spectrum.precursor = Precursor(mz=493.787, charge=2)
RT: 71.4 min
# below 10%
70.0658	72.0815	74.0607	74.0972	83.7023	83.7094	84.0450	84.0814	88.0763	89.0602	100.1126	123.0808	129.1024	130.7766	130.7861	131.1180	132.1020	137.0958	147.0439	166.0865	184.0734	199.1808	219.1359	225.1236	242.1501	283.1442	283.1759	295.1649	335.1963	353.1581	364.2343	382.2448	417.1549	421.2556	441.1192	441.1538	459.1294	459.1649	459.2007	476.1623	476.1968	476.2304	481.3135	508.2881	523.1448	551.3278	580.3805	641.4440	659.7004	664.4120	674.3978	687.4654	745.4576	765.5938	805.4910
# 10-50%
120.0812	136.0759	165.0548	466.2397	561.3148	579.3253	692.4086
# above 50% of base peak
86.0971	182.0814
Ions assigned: 182.0814 y1 +Y; 295.1649 y2 +L; 364.2343 b3 +LLH; 421.2556 b4 +G; 508.2881 b5 +S; 579.3253 b6 +A; 692.4086 b7 +L; 805.4910 b8 +L; 561.3148 b6-H2O; 674.3978 b7-H2O; 199.1808 a2; 551.3278 a6; 664.4120 a7; 353.1581 int(HGSA); 86.0971 Imm-L/I; 136.0759 Imm-Y
Sequence: LLHGSALLY, secure
Mods: none | Molecular formula: C47H75N11O12 | Share of listed intensity explained: 54% | Bonds covered: 6 of 8 | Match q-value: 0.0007 | Protein match: Ubiquitin-like modifier-activating enzyme 7 (UBA7, P41226) | Observed mass: 985.559 Da | Stretches of unproven order: L1-H3

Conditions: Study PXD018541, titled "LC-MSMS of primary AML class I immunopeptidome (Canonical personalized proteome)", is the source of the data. Species: Homo sapiens. Experimental condition: material: leukemic blasts; clinical group: acute myeloid leukemia; extract: MHC class I peptides. A protease was not used on the sample before the peptides were measured. The measurements were made on Q Exactive HF.